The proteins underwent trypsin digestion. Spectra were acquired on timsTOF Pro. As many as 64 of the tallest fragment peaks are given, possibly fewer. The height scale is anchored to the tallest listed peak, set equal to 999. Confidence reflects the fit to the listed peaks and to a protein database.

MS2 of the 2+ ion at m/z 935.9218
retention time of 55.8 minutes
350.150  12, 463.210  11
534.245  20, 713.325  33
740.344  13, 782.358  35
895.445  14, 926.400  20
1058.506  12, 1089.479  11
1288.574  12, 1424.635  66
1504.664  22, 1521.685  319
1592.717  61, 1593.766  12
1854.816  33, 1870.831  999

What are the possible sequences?
MFAPHNDYITFAC(cam)QR (high, 99%)

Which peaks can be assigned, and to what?
b3	350.150
y3	463.210
y4	534.245
y6	782.358
y7	895.445
y8	1058.506
b9	1089.479
y11	1424.635
y12-NH3	1504.664
y12	1521.685
y13	1592.717
precursor	1870.831

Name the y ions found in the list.
y3, y4, y6, y7, y8, y11, y12 and y13.

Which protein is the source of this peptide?
Sushi domain-containing protein (A0A8C2A7B5, Cyprinus carpio), residues 274 to 288.

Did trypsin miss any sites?
There are none.